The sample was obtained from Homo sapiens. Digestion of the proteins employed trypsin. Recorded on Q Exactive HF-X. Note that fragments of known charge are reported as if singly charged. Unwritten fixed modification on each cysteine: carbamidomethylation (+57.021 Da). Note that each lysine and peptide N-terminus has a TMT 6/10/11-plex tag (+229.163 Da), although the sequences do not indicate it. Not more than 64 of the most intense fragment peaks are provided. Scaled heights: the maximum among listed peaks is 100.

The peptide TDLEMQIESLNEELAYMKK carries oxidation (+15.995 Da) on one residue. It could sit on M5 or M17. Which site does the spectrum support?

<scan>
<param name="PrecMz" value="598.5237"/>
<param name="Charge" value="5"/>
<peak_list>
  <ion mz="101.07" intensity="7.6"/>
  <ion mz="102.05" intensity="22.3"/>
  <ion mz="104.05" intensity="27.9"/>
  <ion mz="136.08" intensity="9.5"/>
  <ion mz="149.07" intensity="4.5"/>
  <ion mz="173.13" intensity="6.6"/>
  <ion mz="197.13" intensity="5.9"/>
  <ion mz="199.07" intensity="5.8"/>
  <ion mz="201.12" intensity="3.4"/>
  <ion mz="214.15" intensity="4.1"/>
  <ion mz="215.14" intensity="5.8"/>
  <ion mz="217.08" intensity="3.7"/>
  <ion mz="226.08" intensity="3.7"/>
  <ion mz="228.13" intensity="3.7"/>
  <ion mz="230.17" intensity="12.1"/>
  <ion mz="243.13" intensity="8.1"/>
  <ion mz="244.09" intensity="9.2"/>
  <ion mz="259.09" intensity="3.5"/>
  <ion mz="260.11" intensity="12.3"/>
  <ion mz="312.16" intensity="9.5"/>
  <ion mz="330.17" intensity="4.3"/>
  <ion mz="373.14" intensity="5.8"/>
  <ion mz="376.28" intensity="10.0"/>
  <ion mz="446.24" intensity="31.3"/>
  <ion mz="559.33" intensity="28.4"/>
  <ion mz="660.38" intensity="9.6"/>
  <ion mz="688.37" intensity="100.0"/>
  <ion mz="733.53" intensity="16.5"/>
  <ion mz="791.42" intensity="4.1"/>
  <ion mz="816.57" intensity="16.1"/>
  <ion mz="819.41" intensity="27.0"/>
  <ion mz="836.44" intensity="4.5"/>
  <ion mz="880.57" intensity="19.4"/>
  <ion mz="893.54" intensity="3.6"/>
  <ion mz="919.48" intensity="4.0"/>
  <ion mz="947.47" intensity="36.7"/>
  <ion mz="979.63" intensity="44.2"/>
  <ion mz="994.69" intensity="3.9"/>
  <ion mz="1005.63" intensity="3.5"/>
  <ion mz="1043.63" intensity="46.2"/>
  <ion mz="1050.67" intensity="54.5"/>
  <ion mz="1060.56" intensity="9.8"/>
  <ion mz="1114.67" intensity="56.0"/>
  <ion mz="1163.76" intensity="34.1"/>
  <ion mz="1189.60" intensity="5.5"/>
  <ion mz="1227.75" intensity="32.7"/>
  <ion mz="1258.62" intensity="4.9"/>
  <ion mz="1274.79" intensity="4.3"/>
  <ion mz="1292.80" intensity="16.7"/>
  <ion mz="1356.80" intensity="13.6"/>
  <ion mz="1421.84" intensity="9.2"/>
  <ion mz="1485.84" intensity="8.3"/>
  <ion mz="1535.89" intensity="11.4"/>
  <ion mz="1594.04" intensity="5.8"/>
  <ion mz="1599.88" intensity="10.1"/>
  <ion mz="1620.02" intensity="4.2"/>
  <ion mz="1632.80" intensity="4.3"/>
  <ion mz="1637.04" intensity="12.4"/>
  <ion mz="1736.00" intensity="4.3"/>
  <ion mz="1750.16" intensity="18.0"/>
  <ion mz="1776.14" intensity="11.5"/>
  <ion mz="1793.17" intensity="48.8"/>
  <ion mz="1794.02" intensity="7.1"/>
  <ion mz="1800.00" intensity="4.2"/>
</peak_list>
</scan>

The signal assigned to b6 at 947.47, y4 at 1043.63 and y5 at 1114.67 is compatible with M17 and not with M5. The location is M17: TDLEMQIESLNEELAYM[Oxidation]KK.

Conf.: 0.99
Interpreted peaks:
y1: 376.28
y2: 733.53
y3: 880.57
y4: 1043.63
y5: 1114.67
y6: 1227.75
y7: 1356.80
y8: 1485.84
y9: 1599.88
y11: 1800.00
b2: 446.24
b3: 559.33
b4: 688.37
b5: 819.41
b6: 947.47
b7: 1060.56
b8: 1189.60
b12: 1632.80
y3-CH4SO: 816.57
y4-CH4SO: 979.63
y5-CH4SO: 1050.67
y6-CH4SO: 1163.76
y7-CH4SO: 1292.80
y8-CH4SO: 1421.84
y9-CH4SO: 1535.89
y11-CH4SO: 1736.00
b9-H2O: 1258.62
a4: 660.38
a5: 791.42
a6: 919.48
internal SL-CO: 173.13
internal ES-H2O: 199.07
internal SL: 201.12
internal LE-CO: 215.14
internal ES: 217.08
internal NE-H2O: 226.08
internal LN: 228.13
internal LE: 243.13
internal NE: 244.09
internal EE: 259.09
internal MQ: 260.11
internal IES-H2O: 312.16
internal IES: 330.17
internal NEE: 373.14
immonium Q: 101.07
immonium E: 102.05
immonium M: 104.05
immonium Y: 136.08
cleaved tag: 230.17